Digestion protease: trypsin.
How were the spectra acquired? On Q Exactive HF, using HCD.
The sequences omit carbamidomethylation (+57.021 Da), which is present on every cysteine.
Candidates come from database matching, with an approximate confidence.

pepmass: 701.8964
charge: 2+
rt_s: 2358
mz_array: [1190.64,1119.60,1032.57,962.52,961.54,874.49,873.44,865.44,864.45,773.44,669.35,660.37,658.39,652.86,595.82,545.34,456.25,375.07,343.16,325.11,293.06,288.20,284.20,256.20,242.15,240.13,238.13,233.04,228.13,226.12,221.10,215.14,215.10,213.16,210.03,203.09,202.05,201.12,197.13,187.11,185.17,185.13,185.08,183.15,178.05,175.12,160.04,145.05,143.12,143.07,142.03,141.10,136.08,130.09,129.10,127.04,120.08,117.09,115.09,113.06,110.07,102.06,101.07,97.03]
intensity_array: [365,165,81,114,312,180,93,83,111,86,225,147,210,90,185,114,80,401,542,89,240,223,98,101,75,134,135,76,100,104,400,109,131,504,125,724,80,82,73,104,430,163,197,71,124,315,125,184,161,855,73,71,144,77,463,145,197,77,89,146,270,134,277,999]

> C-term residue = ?
That is arginine (R).

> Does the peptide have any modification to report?
No, none.

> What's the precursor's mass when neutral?
By the relation M = (m/z − 1.00728) × 2, M is 1401.778 Da.

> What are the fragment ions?
y1 +R: 175.12
y2 +L: 288.20
y4 +KE: 545.34
y5 +D: 660.37
y6 +L: 773.44
y7 +T: 874.49
y8 +S: 961.54
y9 +A: 1032.57
y10 +S: 1119.60
y11 +A: 1190.64
y11^2: 595.82
b2 +VL: 213.16
b3 +A: 284.20
a2: 185.17
a3: 256.20
Imm-E: 102.06

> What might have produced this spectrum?
VLASASTLDKELR (0.99)

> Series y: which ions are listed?
y1, y2, y4, y5, y6, y7, y8, y9, y10 and y11.

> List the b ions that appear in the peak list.
b2 and b3.